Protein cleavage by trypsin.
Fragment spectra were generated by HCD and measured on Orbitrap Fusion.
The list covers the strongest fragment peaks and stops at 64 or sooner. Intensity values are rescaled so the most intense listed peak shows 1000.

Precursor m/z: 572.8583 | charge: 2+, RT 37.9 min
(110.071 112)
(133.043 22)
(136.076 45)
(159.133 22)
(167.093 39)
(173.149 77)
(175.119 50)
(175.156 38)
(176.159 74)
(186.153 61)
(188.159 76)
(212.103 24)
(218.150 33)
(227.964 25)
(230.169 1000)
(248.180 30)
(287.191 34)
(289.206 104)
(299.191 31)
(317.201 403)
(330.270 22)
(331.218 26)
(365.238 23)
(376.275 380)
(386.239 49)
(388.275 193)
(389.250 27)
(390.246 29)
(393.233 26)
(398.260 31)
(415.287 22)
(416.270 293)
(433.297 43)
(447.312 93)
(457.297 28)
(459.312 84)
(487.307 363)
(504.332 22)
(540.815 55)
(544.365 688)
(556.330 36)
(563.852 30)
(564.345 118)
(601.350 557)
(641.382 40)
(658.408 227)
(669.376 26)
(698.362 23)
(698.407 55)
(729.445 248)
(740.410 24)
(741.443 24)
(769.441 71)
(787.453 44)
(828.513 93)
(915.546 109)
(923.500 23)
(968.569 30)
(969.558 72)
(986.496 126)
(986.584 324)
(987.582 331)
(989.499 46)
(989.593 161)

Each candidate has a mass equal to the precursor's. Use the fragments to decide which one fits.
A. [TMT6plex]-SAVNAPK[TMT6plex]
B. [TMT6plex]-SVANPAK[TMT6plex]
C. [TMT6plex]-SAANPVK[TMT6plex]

B; [TMT6plex]-SVANPAK[TMT6plex]. Number of matched b and y ions: 8 for A, 12 for B and 4 for C.

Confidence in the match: 99%
What each peak is: int. NP at 212.103 | tag ion at 230.169 | a1 at 289.206 | b1 at 317.201 | y1 at 376.275 | a2 at 388.275 | b2-18 at 398.260 | b2 at 416.270 | y2 at 447.312 | a3 at 459.312 | b3 at 487.307 | y3 at 544.365 | prec-18^2+ at 563.852 | prec-17^2+ at 564.345 | b4 at 601.350 | y4-17 at 641.382 | y4 at 658.408 | b5 at 698.407 | y5 at 729.445 | a6 at 741.443 | b6 at 769.441 | y6 at 828.513